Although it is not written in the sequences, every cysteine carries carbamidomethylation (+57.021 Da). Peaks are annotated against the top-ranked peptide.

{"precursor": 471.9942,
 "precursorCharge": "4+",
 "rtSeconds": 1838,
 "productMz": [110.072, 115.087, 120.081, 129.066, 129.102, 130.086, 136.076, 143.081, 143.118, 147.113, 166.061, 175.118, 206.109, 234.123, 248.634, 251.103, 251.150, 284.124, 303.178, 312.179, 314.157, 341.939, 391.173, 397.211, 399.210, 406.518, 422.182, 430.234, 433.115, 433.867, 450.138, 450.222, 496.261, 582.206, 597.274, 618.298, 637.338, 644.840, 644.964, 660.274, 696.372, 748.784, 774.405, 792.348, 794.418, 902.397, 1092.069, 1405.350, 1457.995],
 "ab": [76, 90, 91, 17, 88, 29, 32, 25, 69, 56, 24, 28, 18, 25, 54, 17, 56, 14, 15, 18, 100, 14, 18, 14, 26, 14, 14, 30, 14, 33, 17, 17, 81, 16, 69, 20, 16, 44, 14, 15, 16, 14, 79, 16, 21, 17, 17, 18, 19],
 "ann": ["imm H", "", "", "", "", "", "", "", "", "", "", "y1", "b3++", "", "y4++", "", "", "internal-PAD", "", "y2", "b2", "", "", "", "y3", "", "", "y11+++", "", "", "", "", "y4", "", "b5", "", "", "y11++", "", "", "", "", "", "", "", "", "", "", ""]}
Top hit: (carb)-RNPADPQRIPSNPSHR
Estimated probability: 0.40

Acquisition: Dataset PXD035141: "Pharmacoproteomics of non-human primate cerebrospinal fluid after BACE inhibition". The sample was sourced from Macaca mulatta. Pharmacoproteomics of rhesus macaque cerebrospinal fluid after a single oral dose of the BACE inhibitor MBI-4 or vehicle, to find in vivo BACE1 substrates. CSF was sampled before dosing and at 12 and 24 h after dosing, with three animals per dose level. Sample details: material: cerebrospinal fluid. Digestion: trypsin. Acquisition details: instrument Q Exactive, fragmentation HCD.